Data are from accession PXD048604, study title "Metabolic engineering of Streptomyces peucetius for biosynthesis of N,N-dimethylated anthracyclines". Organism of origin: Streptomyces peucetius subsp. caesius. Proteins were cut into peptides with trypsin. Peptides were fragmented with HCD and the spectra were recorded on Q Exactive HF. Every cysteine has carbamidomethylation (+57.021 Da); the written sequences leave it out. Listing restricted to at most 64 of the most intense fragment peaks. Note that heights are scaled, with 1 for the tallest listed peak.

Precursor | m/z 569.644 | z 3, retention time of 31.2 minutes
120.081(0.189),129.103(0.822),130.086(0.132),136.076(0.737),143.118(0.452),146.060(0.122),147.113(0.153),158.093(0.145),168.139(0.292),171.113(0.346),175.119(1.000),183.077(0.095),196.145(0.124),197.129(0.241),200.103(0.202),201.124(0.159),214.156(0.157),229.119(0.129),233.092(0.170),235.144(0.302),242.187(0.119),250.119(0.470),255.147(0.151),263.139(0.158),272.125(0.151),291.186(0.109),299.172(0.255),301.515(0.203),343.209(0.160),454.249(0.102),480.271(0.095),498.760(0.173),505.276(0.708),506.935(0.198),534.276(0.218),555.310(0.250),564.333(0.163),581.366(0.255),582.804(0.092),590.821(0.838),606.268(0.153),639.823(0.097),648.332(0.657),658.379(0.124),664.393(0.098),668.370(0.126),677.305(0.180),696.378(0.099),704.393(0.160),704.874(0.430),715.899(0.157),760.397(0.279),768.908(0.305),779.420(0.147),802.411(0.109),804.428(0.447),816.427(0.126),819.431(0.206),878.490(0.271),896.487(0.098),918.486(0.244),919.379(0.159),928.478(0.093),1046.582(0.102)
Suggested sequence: VAQIDLAYHDIHRR, 99%
Chemical formula: C75H119N25O21; Intensity explained: 48%; Bonds covered: 9 of 13; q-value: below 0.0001; Taxon: Streptomyces peucetius; Neutral mass: 1705.910 Da; Order not shown by the fragments: Y8-D10, I11-R13
Fragment matches: 136.08: imm. Y, 143.12: a2, 158.09: y1-NH3, 171.11: b2, 175.12: y1, 200.10: int AQ, 201.12: int ID-CO, 229.12: int ID, 291.19: y4^2+, 299.17: b3, 498.76: y7^2+, 534.28: y8^2+, 564.33: y4-NH3, 581.37: y4, 590.82: y9^2+, 639.82: y10-NH3^2+, 648.33: y10^2+, 704.87: y11^2+, 760.40: y12-NH3^2+, 768.91: y12^2+, 804.43: y13^2+, 816.43: y6-NH3